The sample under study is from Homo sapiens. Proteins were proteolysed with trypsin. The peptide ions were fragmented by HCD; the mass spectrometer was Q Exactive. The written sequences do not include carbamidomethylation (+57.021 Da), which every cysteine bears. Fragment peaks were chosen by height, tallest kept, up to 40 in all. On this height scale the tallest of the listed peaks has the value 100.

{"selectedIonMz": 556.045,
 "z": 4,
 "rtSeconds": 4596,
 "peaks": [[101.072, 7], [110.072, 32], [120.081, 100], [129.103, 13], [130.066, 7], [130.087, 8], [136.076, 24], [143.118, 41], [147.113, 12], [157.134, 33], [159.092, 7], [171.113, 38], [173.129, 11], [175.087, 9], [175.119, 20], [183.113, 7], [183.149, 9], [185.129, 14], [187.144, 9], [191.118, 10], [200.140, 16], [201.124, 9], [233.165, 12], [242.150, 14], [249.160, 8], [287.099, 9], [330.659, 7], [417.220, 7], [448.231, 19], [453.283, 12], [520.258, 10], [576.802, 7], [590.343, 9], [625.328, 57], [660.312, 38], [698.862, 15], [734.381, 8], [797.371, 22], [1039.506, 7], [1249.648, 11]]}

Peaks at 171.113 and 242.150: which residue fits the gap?
Gap: 71.037 | Match: alanine (A) | Residue mass: 71.037

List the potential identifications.
VAAIDNGLAFPLK[GG]HPDSWR, 99%

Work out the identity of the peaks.
Imm-H (110.072), Imm-F (120.081), a2 (143.118), AI-CO internal (157.134), Imm-W (159.092), b2 (171.113), y1 (175.119), AI internal (185.129), b3 (242.150), DNG internal (287.099), y5^2+ (330.659), y9^3+ (417.220), y3 (448.231), PLK[GG] internal (453.283), y7^2+ (520.258), y8^2+ (576.802), PLK[GG]H internal (590.343), y9^2+ (625.328), y5 (660.312), y10^2+ (698.862), y11^2+ (734.381), y6 (797.371), y7 (1039.506), y9 (1249.648)

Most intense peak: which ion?
At m/z 120.081: Imm-F, corresponding to the immonium ion of phenylalanine.

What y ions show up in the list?
y1, y3, y5, y6, y7, y8, y9, y10 and y11.

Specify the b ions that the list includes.
b2 and b3.